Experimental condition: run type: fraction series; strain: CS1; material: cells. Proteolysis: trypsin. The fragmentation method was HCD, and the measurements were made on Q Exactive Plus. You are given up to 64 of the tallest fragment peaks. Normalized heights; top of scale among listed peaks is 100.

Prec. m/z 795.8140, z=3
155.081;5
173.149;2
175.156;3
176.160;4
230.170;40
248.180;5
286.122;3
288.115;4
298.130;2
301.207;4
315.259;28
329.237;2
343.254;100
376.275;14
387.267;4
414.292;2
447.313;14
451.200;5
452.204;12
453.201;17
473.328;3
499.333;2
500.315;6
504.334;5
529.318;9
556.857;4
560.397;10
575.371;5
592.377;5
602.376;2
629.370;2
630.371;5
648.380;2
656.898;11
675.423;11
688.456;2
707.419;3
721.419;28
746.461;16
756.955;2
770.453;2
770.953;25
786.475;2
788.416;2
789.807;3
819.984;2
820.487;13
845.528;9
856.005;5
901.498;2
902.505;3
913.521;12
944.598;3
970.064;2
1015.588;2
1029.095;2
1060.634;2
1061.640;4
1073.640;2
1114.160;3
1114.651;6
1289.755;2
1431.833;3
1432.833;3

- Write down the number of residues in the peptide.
  Peptide length = 16 residues.

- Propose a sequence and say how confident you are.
  [+229.1629]-VSK[+229.1629]PELAEEVVADIAK[+229.1629]
Match probability: 0.99

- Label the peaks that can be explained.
  cleaved tag	230.170
b1	329.237
y1	376.275
b3(2+)	387.267
y2	447.313
b5(2+)	500.315
b6(2+)	556.857
y3	560.397
b7(2+)	592.377
b8-17(2+)	648.380
b8(2+)	656.898
y4	675.423
b9(2+)	721.419
y5	746.461
b10(2+)	770.953
precursor-18(3+)	789.807
b11(2+)	820.487
y6	845.528
b12(2+)	856.005
b13(2+)	913.521
y7	944.598
b14(2+)	970.064
y15(2+)	1029.095
y8	1073.640

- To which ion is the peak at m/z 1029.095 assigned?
  The peak at m/z 1029.095 comes from y15(2+), that is, the last 15 residues (SKPELAEEVVADIAK), charge 2+.

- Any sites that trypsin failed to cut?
  Count: 0.